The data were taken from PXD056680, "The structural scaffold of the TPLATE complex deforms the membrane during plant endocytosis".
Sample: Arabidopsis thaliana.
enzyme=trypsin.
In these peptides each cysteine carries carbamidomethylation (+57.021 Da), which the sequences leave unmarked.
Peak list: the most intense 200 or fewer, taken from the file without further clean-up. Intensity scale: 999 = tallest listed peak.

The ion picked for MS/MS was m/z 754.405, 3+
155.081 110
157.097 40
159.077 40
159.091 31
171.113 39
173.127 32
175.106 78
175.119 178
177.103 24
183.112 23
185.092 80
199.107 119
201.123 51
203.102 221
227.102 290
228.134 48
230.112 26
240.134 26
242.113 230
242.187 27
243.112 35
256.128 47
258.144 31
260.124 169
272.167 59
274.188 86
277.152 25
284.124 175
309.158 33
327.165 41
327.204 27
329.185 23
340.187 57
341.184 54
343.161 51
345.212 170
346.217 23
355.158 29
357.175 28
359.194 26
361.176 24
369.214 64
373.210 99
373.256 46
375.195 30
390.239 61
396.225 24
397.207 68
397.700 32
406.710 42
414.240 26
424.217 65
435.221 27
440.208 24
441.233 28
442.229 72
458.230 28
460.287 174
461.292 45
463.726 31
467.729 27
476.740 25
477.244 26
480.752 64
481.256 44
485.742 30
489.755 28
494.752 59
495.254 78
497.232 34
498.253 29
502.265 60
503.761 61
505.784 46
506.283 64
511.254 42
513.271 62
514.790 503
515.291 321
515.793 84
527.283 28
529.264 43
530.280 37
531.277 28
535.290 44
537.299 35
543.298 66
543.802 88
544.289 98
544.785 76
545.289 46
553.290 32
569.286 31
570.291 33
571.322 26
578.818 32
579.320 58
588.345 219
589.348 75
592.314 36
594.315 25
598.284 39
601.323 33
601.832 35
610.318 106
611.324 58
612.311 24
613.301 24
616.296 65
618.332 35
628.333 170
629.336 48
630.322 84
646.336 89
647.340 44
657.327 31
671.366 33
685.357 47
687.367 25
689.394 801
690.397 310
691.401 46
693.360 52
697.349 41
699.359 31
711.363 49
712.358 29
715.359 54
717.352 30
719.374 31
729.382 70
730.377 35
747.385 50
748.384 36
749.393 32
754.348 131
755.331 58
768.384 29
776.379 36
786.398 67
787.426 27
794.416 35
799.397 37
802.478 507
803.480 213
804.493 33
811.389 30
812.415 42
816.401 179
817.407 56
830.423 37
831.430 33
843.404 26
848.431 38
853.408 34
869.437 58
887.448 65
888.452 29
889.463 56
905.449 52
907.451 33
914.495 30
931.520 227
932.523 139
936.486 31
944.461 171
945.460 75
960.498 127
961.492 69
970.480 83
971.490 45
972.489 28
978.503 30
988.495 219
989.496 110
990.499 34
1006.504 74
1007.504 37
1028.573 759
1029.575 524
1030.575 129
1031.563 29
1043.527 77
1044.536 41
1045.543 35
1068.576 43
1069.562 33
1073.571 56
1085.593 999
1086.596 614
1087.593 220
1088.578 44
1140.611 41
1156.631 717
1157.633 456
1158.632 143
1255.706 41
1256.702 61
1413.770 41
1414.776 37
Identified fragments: 175.119: y1; 274.188: y2; 373.256: y3; 460.287: y4; 588.345: y5; 689.394: y6; 802.478: y7; 931.520: y8; 1028.573: y9; 514.790: y9²⁺; 1085.593: y10; 543.298: y10²⁺; 1156.631: y11; 578.818: y11²⁺; 1255.706: y12; 1413.770: y14; 203.102: b2; 260.124: b3; 373.210: b4; 646.336: b7; 747.385: b8; 848.431: b9; 905.449: b10; 1006.504: b11; 571.322: y5-NH3; 914.495: y8-NH3; 505.784: y9-H2O²⁺; 1068.576: y10-NH3; 936.486: y19-NH3²⁺; 185.092: b2-H2O; 242.113: b3-H2O; 442.229: b5-H2O; 529.264: b6-H2O; 628.333: b7-H2O; 729.382: b8-H2O; 830.423: b9-H2O; 887.448: b10-H2O; 988.495: b11-H2O; 175.106: a2; 345.212: a4; 978.503: a11; 155.081: internal GP; 159.077: internal TG; 171.113: internal GI; 173.127: internal IS-CO; 183.112: internal IS-H2O; 199.107: internal PE-CO; 201.123: internal IS; 227.102: internal PE; 228.134: internal VAG; 230.112: internal TQ; 240.134: internal GIS-H2O; 258.144: internal GIS; 284.124: internal GPE; 340.187: internal PEI; 355.158: internal AGPE; 359.194: internal TGIS; 397.207: internal GPEI; 441.233: internal PEIT; 346.217: a4 M+1; 461.292: y4 M+1; 515.291: y9²⁺ M+1; 515.793: y9²⁺ M+2; 543.802: y10²⁺ M+1; 589.348: y5 M+1; 629.336: b7-H2O M+1; 647.340: b7 M+1; 690.397: y6 M+1; 691.401: y6 M+2; 748.384: b8 M+1; 749.393: b8 M+2; 803.480: y7 M+1; 831.430: b9-H2O M+1; 888.452: b10-H2O M+1; 932.523: y8 M+1; 989.496: b11-H2O M+1; 990.499: b11-H2O M+2; 1007.504: b11 M+1; 1029.575: y9 M+1; 1030.575: y9 M+2; 1086.596: y10 M+1; 1087.593: y10 M+2; 1157.633: y11 M+1; 1158.632: y11 M+2; 1256.702: y12 M+1; 1414.776: y14 M+1
Best hit: TTGISSVTTGTVAGPEITQSVVR
Reliability: confident
PTMs: none
Bond coverage: 19 of 22
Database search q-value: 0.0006
Observed mass: 2260.193 Da
Peptide ends: one end was not made by the enzyme
Residues the ladder does not order: S5-V7